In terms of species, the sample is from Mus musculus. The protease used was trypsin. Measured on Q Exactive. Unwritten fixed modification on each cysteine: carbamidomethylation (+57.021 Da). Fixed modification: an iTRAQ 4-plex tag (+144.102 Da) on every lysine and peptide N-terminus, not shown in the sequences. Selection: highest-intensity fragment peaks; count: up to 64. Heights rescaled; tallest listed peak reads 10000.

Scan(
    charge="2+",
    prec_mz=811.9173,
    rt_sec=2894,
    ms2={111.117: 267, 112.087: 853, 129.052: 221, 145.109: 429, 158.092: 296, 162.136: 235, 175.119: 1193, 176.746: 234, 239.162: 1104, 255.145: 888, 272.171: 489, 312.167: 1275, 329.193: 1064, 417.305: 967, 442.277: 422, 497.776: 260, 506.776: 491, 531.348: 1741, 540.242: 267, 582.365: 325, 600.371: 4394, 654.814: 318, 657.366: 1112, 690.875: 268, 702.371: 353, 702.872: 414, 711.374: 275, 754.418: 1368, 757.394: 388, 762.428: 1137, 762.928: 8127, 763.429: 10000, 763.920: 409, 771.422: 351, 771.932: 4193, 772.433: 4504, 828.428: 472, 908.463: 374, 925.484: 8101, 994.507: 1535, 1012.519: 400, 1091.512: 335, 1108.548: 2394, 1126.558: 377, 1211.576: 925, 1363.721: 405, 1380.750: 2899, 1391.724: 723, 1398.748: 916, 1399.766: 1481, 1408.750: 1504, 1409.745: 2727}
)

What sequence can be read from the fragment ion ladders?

The precursor appears at m/z 811.9173 with charge 2+; its neutral mass is 1621.820 Da.

In the y series, reading runs from the C-terminus and begins at water plus a proton (19.018):
y1 175.119: +156.101 = R
y2 272.171: +97.052 = P
y3 329.193: +57.022 = G
y4 442.277: +113.084 = L/I
y(n) 657.366: +215.089 = a gap that may be N + T, or Q + S (this step gives no order)
y(n) 828.428: +171.062 = a gap that may be G + N (this step gives no order)
y(n) 925.484: +97.056 = P
From: last y ion; to: whole peptide (MH+); difference: 697.34 = a gap of unknown composition

Start at 1.007 (a proton) and follow the b series from the N-terminus:
b1 417.305: +416.298 = K(+144.10) with the terminal +144.10
b2 531.348: +114.043 = N

Between the cleavages of b 531.348 and y 925.484, by the precursor mass: 167.00 = S(+79.97)

Putting the steps together: KNS[+79.9663]P[171.062][215.089]LGPR. This is not a full sequence. L = Leu or Ile.

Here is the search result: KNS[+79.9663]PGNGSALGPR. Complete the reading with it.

The gap of 171.062 is GN, calculated 171.064.
The gap of 215.089 is GSA, calculated 215.091.
Its calculated mass is 1621.818 Da, and the precursor gives 1621.820.

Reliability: confident
Assigned peaks:
* 112.09 = R-NH3 immonium
* 145.11 = cleaved tag
* 158.09 = y1-NH3
* 175.12 = y1
* 255.15 = y2-NH3
* 272.17 = y2
* 312.17 = y3-NH3
* 329.19 = y3
* 417.31 = b1
* 442.28 = y4
* 506.78 = b8-H3PO4++
* 531.35 = b2
* 600.37 = b3-H3PO4
* 657.37 = y7
* 762.93 = prec-H3PO4++
* 763.43 = prec-H3PO4++ 13C
* 828.43 = y9
* 908.46 = y10-NH3
* 925.48 = y10
* 994.51 = y11-H3PO4
* 1108.55 = y12-H3PO4